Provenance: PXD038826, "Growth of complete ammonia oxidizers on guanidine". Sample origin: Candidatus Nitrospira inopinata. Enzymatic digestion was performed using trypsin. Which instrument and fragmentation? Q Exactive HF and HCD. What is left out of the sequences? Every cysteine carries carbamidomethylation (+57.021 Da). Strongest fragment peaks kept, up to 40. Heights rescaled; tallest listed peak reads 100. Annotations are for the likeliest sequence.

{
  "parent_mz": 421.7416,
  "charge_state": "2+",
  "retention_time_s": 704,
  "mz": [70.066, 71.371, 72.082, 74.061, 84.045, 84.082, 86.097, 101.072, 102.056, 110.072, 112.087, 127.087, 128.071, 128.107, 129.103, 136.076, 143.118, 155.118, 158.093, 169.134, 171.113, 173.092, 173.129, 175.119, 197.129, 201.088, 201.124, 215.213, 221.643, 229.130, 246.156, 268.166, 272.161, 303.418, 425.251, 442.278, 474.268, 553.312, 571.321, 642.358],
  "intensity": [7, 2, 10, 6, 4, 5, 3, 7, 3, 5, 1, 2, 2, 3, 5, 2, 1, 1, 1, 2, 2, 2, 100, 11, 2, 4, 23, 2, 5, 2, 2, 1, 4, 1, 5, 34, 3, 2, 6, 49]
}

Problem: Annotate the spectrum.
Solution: y1 +R = 175.119; y2 +A = 246.156; y4 +PV = 442.278; y4(2+) = 221.643; y5 +E = 571.321; y6 +A = 642.358; b2 +TV = 201.124; b3 +A = 272.161; y1-NH3 = 158.093; y2-NH3 = 229.130; y4-NH3 = 425.251; y5-H2O = 553.312; a1 = 74.061; a2 = 173.129; int. VA-CO = 143.118; int. PV-CO = 169.134; int. VA = 171.113; int. AE-CO = 173.092; int. PV = 197.129; int. AE = 201.088; int. PVA = 268.166; imm(P) = 70.066; imm(V) = 72.082; imm(E-H2O) = 84.045; imm(E) = 102.056; imm(R-NH3) = 112.087

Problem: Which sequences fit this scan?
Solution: TVAEPVAR, 99%

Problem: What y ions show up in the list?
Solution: y1, y2, y4, y5 and y6.

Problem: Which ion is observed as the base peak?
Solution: The ion a2 accounts for m/z 173.129: the first 2 residues (TV), charge 1+, minus CO.